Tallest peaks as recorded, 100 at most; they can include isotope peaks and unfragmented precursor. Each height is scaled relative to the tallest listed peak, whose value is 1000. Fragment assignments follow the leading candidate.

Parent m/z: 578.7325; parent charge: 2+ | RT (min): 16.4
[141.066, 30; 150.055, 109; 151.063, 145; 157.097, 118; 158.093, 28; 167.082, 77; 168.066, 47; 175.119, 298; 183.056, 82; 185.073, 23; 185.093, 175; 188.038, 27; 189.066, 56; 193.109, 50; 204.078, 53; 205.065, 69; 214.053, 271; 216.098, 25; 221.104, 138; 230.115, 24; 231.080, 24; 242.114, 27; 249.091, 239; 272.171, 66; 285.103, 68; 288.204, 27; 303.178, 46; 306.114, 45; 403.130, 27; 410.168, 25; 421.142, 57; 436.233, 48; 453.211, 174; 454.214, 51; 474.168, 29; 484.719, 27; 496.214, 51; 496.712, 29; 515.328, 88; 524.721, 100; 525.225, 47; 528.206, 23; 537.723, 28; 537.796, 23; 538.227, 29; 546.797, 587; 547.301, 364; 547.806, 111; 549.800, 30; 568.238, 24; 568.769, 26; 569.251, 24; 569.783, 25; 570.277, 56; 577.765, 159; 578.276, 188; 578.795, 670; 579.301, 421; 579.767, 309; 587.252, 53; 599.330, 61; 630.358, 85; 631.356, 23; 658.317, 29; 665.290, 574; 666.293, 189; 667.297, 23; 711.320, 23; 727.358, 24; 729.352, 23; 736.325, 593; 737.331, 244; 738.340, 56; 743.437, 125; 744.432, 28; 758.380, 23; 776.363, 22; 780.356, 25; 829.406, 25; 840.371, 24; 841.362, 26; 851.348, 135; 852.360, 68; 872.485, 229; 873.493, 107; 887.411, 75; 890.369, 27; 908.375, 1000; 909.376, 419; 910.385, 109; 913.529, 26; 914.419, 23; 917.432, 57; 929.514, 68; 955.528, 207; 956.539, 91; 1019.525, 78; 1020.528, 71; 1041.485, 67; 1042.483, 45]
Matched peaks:
* 175.119 = y1
* 453.211 = y3
* 568.238 = y4
* 665.290 = y5
* 736.325 = y6
* 851.348 = y7
* 908.375 = y8
* 528.206 = y9++
* 249.091 = b2
* 306.114 = b3
* 421.142 = b4
* 158.093 = y1-NH3
* 890.369 = y8-H2O
* 496.214 = y9-CH4SO++
* 185.093 = b2-CH4SO
* 231.080 = b2-H2O
* 242.114 = b3-CH4SO
* 403.130 = b4-H2O
* 474.168 = b5-H2O
* 205.065 = M(+15.99)G internal
* 454.214 = y3 iso1
* 496.712 = y9-CH4SO++ iso1
* 666.293 = y5 iso1
* 667.297 = y5 iso2
* 737.331 = y6 iso1
* 738.340 = y6 iso2
* 909.376 = y8 iso1
* 910.385 = y8 iso2
Best hit: TM(+15.99)GDAPDYDR
Match confidence: 99%
Close rivals: none
Formula: C46H69N13O20S; Calculated monoisotopic mass: 1155.4503 Da; Mass error: +0.2 ppm; Explained intensity: 41%; Backbone bonds with an ion: 8 of 9; Neutral mass: 1155.450 Da; Order not shown by the fragments: Y8-D9

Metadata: Taxon: Homo sapiens. Recorded for this sample: run type: fraction series; strain: Jurkat; material: cell lysate; extract: ubiquitinated peptides (COFRADIC enrichment); method: Q Exactive. Fragmented by HCD.